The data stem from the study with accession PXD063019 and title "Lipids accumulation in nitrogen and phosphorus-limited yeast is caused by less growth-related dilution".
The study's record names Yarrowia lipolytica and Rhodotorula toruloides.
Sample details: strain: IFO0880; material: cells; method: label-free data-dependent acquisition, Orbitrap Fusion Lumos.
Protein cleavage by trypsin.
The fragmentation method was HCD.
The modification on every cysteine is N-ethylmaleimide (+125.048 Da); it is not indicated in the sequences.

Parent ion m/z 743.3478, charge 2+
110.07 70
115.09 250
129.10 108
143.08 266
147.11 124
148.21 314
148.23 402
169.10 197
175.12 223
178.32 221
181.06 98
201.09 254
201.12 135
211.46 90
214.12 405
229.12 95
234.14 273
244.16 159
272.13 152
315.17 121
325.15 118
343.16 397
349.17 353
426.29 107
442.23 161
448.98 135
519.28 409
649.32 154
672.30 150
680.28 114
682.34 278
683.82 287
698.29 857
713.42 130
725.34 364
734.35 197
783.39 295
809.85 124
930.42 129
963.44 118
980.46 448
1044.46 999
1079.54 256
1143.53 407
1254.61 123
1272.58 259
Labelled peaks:
mz,ion
147.11,y1
234.14,y2
349.17,y3
519.28,y5
682.34,y6
783.39,y7
930.42,y8
1044.46,y9
1143.53,y10
1272.58,y11
143.08,b2
214.12,b3
343.16,b4
442.23,b5
129.10,y1-H2O
980.46,y9-CH4SO
1079.54,y10-CH4SO
325.15,b4-H2O
115.09,a2
315.17,a4
734.35,precursor-H2O^2+
201.09,internal AE
272.13,internal AAE
Assignment: AAAEVNM[Oxidation]TYGLDSK (confidence 0.99)
Modified residues: oxidation on M7 | Calculated mass: 1484.6817 Da | Backbone bonds with an ion: 11 of 13 | Protein: fumarate hydratase (FGENESH: predicted gene_5.217, A0A0K3CHZ0) | Species: Rhodotorula toruloides